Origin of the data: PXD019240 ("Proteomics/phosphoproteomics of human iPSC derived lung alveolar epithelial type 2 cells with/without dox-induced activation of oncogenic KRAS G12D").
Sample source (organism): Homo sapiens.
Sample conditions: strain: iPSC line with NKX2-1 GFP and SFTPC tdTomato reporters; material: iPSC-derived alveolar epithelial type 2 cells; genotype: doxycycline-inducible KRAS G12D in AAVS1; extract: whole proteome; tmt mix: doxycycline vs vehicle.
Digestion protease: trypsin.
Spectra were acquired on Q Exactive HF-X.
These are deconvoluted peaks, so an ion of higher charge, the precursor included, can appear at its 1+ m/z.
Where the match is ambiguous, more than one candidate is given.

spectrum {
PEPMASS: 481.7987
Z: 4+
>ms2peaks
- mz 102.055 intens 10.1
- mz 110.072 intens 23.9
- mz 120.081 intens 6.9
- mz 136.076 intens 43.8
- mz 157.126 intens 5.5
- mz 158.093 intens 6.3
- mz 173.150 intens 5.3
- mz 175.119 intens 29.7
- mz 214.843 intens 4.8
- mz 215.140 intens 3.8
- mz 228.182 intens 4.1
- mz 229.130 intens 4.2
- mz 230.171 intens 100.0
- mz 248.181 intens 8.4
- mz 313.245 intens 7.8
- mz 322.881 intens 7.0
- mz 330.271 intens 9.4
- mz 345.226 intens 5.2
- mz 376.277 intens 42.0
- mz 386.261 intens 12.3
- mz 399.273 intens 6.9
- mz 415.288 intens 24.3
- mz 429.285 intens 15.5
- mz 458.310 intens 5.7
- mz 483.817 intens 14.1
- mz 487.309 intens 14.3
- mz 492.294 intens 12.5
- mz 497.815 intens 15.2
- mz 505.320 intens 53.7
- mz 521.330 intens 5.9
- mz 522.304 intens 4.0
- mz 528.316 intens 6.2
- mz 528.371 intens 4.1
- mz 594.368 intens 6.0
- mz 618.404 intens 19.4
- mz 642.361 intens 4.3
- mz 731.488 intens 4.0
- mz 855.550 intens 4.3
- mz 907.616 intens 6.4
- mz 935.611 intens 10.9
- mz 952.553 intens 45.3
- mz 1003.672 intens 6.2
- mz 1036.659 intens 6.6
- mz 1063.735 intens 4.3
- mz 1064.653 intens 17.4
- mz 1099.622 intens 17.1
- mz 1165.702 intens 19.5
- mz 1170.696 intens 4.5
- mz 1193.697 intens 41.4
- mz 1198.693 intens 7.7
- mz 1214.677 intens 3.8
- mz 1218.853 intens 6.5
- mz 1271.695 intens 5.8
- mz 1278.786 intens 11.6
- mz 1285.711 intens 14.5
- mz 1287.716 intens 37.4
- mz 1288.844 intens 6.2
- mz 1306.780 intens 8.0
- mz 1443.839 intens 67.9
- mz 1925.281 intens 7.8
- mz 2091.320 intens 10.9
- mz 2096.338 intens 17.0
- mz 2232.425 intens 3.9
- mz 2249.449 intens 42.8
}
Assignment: GK[TMT6plex]YK[TMT6plex]EELIEK[TMT6plex] [confident]
PTMs: a TMT 6/10/11-plex tag on K2, a TMT 6/10/11-plex tag on K4 and a TMT 6/10/11-plex tag on K10 | Calculated mass: 1923.1649 Da | Mass error: +0.4 ppm | Intensity explained: 44% | Bonds covered: 7 of 9 | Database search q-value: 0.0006 | From protein: Ribosomal protein uL24-like (RPL26L1, Q9UNX3) | Measured neutral mass: 1923.166 Da
Fragment annotation: {"102.055": "E immonium", "136.076": "Y immonium", "230.171": "intact tag", "376.277": "y1", "415.288": "b2", "487.309": "y2-H2O", "505.320": "y2", "618.404": "y3", "731.488": "y4", "907.616": "a4", "935.611": "b4", "1036.659": "a5", "1064.653": "b5", "1165.702": "a6", "1193.697": "b6", "1278.786": "a7", "1306.780": "b7"}